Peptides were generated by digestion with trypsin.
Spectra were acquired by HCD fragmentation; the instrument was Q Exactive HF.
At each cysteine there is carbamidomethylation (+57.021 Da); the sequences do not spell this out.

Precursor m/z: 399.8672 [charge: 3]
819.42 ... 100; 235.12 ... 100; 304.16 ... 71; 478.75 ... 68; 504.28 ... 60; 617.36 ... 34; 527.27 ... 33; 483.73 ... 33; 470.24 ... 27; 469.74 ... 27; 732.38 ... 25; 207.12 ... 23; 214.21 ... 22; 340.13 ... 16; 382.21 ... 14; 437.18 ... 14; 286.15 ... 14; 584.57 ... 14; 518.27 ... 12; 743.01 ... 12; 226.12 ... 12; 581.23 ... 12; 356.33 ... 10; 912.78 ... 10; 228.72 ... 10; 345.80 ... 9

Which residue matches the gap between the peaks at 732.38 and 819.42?
The distance between the peaks is 87.04, which fits the residue mass of serine (S), 87.03.

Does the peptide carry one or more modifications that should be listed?
Yes. What should be reported: lactylation on K8.

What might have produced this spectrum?
GSPHSDLK(+72.02)ER (confidence 90%)

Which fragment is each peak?
internal-PH-CO = 207.12 | internal-PH = 235.12 | y2-H2O = 286.15 | y2 = 304.16 | internal-HSD = 340.13 | internal-PHSD = 437.18 | y7-H2O^2 = 469.74 | y7-H2O^2 13C = 470.24 | y7^2 = 478.75 | y3 = 504.28 | y8-H2O^2 = 518.27 | y8^2 = 527.27 | b6 = 581.23 | y4 = 617.36 | y5 = 732.38 | y6 = 819.42

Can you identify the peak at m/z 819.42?
m/z: 819.42 | Ion: y6 | Description: the last 6 residues (SDLKER), charge 1+

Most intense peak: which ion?
The annotation at m/z 819.42 is y6, which stands for the last 6 residues (SDLKER), charge 1+.

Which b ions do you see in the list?
b6.